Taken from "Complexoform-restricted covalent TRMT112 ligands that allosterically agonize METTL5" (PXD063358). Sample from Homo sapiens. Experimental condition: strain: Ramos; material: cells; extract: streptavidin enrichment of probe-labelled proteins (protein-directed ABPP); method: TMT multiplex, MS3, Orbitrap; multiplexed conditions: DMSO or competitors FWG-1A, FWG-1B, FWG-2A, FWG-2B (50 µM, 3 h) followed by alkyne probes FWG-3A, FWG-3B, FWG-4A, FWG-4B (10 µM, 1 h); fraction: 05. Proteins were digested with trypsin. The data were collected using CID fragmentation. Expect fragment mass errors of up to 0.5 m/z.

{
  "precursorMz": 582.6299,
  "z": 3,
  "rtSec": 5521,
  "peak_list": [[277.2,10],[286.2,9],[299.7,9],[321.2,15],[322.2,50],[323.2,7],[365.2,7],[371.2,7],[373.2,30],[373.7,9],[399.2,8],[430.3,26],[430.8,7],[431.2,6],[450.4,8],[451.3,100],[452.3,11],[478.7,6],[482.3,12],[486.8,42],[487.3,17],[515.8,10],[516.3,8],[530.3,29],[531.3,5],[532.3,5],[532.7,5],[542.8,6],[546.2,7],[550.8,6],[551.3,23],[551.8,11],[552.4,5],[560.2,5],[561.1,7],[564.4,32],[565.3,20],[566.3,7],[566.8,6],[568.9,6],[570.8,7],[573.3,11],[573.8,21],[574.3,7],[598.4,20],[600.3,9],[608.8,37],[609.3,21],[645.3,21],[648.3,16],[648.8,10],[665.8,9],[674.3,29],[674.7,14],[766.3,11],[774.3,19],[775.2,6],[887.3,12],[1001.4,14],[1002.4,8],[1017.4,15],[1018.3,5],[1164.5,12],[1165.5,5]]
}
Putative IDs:
1) VDALMDEINFM(ox)K(tmtpro) 0.99
Chemical formula: C70[13C]7H125N15[15N]2O24S2 | Theoretical neutral mass: 1744.8700 Da | Backbone bonds with an ion: 10 of 11 | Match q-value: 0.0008 | Protein: Keratin, type II cytoskeletal 5 (KRT5, P13647) | Order taken from the database: V1-D2
Matched peaks: {"451.3": "y1", "486.8": "y5++", "608.8": "y7++", "373.2": "y3++", "674.3": "y8++", "530.3": "b5", "430.3": "y4++", "551.3": "y6++", "645.3": "b6", "598.4": "y2", "774.3": "b7", "648.3": "b11++", "1001.4": "b9", "887.3": "b8", "452.3": "y1 13C", "766.3": "y10++", "299.7": "y2++", "286.2": "b3", "1002.4": "b9 13C", "399.2": "b4", "371.2": "a4", "775.2": "b7 13C", "531.3": "b5 13C"}